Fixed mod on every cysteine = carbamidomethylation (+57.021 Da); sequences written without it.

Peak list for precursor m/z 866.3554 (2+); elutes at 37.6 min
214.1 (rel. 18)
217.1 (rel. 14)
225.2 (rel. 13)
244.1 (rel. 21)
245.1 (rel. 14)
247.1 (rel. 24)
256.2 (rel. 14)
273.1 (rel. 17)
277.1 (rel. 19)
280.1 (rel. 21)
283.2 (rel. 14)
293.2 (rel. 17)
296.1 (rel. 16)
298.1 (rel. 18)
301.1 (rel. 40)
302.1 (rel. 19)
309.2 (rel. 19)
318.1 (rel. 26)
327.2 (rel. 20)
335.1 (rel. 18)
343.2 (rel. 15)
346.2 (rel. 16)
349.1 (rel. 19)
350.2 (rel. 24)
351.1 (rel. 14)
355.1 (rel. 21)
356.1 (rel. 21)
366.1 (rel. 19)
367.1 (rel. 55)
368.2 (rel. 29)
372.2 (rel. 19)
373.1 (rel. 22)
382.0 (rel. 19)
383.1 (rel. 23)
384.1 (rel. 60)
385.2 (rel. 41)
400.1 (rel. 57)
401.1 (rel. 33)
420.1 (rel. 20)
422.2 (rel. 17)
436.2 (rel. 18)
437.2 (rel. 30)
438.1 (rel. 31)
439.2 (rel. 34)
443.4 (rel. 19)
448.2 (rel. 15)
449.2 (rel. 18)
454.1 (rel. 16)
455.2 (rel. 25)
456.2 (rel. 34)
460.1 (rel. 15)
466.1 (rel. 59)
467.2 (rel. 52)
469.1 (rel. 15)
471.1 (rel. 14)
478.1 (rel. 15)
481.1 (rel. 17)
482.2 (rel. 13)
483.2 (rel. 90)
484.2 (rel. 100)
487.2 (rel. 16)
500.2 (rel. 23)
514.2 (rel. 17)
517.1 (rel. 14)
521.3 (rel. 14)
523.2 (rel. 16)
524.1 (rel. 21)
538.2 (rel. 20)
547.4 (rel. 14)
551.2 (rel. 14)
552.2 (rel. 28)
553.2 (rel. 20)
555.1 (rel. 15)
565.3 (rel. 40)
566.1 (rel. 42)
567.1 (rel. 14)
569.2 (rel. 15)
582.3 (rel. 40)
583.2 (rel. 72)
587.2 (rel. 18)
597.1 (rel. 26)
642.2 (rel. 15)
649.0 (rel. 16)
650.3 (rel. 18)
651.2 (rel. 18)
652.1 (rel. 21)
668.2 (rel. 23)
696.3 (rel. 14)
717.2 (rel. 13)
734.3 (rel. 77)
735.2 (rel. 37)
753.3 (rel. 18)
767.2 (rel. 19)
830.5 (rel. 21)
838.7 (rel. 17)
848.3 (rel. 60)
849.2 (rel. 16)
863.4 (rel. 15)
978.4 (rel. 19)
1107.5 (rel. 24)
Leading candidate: MDACFEDEPAEYVR
Conf.: highly likely
Chemical formula: C73H106N18O27S2
Cleavages seen: 9 of 13
From protein: DNA helicase IV (helD, O32215)
Taxon: Bacillus subtilis
Observed mass: 1730.696 Da
Residues whose order the peaks leave open: M1-D2, P9-A10, Y12-R14
What each peak is: 437.2 = y3 +YVR | 566.1 = y4 +E | 734.3 = y6 +PA | 863.4 = y7 +E | 978.4 = y8 +D | 1107.5 = y9 +E | 247.1 = b2 +MD | 318.1 = b3 +A | 478.1 = b4 +C | 460.1 = b4-H2O | 597.1 = a5 | 567.1 = y4 iso1 | 735.2 = y6 iso1

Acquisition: The sample was prepared from Bacillus subtilis subsp. subtilis NCIB 3610 = ATCC 6051 = DSM 10. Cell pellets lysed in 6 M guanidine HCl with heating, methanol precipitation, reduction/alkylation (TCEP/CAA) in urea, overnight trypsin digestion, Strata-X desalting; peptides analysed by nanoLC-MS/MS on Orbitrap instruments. Conditions of this sample: strain: NCIB 3610; material: pellicle biofilm cells; time: 28 h. Digested with trypsin. MS2 fragmentation method: HCD. Expect fragment mass errors of up to 0.5 m/z.